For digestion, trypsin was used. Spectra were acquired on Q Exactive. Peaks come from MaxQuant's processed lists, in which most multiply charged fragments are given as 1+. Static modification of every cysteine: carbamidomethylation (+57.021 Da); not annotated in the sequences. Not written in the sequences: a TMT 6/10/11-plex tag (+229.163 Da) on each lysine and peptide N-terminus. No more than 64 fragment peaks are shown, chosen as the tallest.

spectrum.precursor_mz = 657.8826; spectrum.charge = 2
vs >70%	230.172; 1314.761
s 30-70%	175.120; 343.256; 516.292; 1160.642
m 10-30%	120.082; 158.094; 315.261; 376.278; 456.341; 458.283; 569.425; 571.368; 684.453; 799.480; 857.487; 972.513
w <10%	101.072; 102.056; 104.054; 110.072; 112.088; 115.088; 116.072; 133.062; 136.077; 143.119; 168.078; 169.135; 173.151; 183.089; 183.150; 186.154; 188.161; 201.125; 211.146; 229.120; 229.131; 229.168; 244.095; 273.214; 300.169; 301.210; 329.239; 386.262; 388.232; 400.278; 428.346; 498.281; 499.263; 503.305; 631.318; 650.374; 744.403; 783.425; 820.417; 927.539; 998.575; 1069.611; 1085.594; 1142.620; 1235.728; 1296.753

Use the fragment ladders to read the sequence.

In neutral form, the 2+ precursor at m/z 657.8826 has a mass of 1313.751 Da.

Take water plus a proton (19.018) as the start and read the y series from the C-terminus:
y1 175.120: +156.102 = R
y ion 388.232: +213.112 = a gap that could be G + R, or N + V
y ion 516.292: +128.060 = Q
y ion 631.318: +115.026 = D
y ion 744.403: +113.085 = L/I
y ion 857.487: +113.084 = L/I
y ion 972.513: +115.026 = D
Difference between MH+ and the last y ion: 342.24 = L/I with the terminal +229.16

The b series goes from the N-terminus, and its starting value is a proton (1.007):
b1 343.256: +342.249 = L/I with the terminal +229.16
b2 458.283: +115.027 = D
b3 571.368: +113.085 = L/I
b4 684.453: +113.085 = L/I
b5 799.480: +115.027 = D
b6 927.539: +128.059 = Q
b7 998.575: +71.036 = A
b8 1069.611: +71.036 = A
From the last b ion to the whole peptide (MH+, less water): 227.14 = a gap that could be A + R, or L/I + N, or Q + V

Across the two ladders, b 1069.611 to the complement of y 175.120: 71.03 = A

matched_peptide = IDLIDQAAAR; calculated_mass = 1313.751 Da. Note that the steps do not separate L from I.

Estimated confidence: secure
Ions assigned:
  101.072 imm. Q
  112.088 imm. R-NH3
  158.094 y1-NH3
  175.120 y1
  229.131 y2-NH3
  230.172 tag ion
  300.169 y3-NH3
  315.261 a1
  343.256 b1
  388.232 y4
  458.283 b2
  499.263 y5-NH3
  516.292 y5
  571.368 b3
  631.318 y6
  684.453 b4
  744.403 y7
  799.480 b5
  857.487 y8
  927.539 b6
  972.513 y9
  998.575 b7
  1069.611 b8
  1314.761 prec